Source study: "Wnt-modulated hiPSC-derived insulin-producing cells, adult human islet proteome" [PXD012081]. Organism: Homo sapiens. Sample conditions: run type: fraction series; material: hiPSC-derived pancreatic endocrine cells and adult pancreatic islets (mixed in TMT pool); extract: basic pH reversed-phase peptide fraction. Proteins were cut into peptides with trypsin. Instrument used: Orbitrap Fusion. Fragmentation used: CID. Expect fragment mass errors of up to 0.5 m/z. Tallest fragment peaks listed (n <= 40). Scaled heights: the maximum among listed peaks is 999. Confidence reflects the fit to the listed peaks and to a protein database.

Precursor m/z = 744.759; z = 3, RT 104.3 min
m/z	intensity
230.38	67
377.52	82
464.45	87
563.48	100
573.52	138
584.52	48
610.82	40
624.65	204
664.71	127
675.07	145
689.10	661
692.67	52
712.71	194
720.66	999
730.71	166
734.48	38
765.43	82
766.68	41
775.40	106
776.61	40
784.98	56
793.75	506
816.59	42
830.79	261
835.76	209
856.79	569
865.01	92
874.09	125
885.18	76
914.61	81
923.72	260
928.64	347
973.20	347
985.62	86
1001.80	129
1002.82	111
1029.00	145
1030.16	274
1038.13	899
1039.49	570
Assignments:
573.52: y5
856.79: y8 +PGE
985.62: y9 +E
720.66: y11++ +PK[TMT6plex]
835.76: y13++ +TE
885.18: y14++ +V
928.64: y15++ +S
377.52: b1 +[TMT6plex]-F
464.45: b2 +S
563.48: b3 +V
664.71: b4 +T
793.75: b5 +E
624.65: b7++ +PK[TMT6plex]
689.10: b8++ +E
830.79: b11++ +PGE
874.09: b12++ +S
923.72: b13++ +V
973.20: b14++ +V
Leading candidate: [TMT6plex]-FSVTEPK[TMT6plex]EPGESVVIR [99%]
Modified residues: a TMT 6/10/11-plex tag on the N-terminus and a TMT 6/10/11-plex tag on K7
Elemental formula: C95[13C]8H168N22[15N]2O30
Theoretical neutral mass: 2231.2567 Da
Intensity explained: 60%
Cleavages seen: 11 of 15
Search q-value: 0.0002
Source protein: FRAS1-related extracellular matrix protein 2 (FREM2, Q5SZK8)
Residues: 2258-2273
Precursor neutral mass: 2231.255 Da
Residues whose order the peaks leave open: P6-K7, P9-E11, I15-R16